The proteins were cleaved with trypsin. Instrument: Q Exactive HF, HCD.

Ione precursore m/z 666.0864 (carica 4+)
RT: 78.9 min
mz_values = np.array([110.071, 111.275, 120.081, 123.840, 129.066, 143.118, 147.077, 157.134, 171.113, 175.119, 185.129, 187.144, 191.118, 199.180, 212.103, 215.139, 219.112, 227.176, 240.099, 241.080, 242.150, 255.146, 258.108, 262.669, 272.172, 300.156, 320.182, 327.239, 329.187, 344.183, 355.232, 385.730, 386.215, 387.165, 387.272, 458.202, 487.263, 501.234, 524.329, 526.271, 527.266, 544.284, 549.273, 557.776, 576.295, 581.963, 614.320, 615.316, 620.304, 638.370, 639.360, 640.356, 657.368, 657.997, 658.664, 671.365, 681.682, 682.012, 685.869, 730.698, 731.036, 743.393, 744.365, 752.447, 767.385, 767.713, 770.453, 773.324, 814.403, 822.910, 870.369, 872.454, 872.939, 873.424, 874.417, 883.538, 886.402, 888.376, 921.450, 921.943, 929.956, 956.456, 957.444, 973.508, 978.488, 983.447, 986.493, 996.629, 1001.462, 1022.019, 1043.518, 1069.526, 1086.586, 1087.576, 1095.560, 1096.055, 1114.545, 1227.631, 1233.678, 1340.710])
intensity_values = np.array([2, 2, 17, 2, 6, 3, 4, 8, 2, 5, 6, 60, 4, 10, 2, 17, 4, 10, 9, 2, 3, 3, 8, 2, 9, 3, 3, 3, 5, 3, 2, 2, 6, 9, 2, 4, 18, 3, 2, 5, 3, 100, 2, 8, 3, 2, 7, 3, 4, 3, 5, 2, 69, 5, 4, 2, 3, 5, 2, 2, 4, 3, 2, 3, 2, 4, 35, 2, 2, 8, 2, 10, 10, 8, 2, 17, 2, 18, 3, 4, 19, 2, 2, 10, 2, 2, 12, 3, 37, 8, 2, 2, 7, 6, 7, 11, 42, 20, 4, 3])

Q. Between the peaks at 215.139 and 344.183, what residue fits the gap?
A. With a residue mass of 129.043, glutamate (E) matches the gap of 129.044.

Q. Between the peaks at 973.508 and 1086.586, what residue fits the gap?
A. The difference is 113.078, which corresponds to leucine or isoleucine (L/I), residue mass 113.084.

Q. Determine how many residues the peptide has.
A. Residues: 22.

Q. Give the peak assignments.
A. 110.071 (imm. H); 120.081 (imm. F); 175.119 (y1); 187.144 (a2); 215.139 (b2); 262.669 (y4^2); 300.156 (internal ALD); 344.183 (b3); 387.272 (y3); 487.263 (y8^2); 524.329 (y4); 581.963 (y14^3); 620.304 (y15^3); 638.370 (y5); 657.997 (y16^3); 681.682 (y17^3); 682.012 (y17^3+i); 685.869 (y11^2); 730.698 (y18^3); 731.036 (y18^3+i); 814.403 (y13-NH3^2); 822.910 (y13^2); 872.454 (y14^2); 921.450 (y15-NH3^2); 929.956 (y15^2); 973.508 (y8); 986.493 (y16^2); 1022.019 (y17^2); 1086.586 (y9); 1095.560 (y18^2); 1096.055 (y18^2+i); 1233.678 (y10)

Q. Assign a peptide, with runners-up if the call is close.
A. TIEQFALDVC[Carbamidomethyl]NHFLTSFNHVLR
Confidence: confident
Other candidates: nothing close
Further peaks fit a co-eluting peptide: IAGIEEC[Carbamidomethyl]DLLLLIGTNPR [z=3] - 185.129 (b2); 242.150 (b3); 272.172 (y2); 355.232 (b4); 386.215 (y3); 544.284 (y5); 657.368 (y6); 770.453 (y7); 883.538 (y8); 888.376 (b8); 1001.462 (b9); 1114.545 (b10); 1227.631 (b11); 1340.710 (b12)